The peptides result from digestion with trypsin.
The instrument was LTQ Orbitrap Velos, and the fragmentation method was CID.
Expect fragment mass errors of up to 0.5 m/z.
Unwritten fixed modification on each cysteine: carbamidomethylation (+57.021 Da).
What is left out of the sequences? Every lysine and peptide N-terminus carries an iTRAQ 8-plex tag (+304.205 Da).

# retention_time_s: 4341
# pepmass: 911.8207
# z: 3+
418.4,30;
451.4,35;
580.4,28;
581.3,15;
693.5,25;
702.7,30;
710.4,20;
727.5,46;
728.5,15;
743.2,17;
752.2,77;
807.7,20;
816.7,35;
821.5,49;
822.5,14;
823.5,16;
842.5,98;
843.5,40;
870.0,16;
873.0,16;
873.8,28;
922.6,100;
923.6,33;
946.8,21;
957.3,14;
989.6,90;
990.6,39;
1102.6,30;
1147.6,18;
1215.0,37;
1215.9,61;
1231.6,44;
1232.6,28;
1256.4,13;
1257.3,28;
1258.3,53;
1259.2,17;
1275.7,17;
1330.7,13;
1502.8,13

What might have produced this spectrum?
1) LSTSQTPQQQVELFDFEK (firm, 99%)

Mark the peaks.
418.4: b(1)
451.4: y(1)
580.4: y(2)
693.5: b(4)
702.7: b(10)++
710.4: y(3)-NH3
727.5: y(3)
728.5: y(3) isotope
743.2: b(11)-H2O++
752.2: b(11)++
807.7: b(12)-H2O++
816.7: b(12)++
821.5: b(5)
822.5: b(5) isotope
842.5: y(4)
843.5: y(4) isotope
873.0: b(13)++
922.6: b(6)
923.6: b(6) isotope
946.8: b(14)++
957.3: y(13)++
989.6: y(5)
990.6: y(5) isotope
1102.6: y(6)
1147.6: b(8)
1231.6: y(7)
1232.6: y(7) isotope
1275.7: b(9)
1330.7: y(8)
1502.8: b(11)

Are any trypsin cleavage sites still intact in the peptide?
Count: 0.

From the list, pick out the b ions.
b1, b4, b5, b6, b8, b9, b10, b11, b12, b13 and b14.

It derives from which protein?
Carnitine O-palmitoyltransferase 1, liver isoform (Cpt1a, P32198, Rattus norvegicus), residues 684 to 701.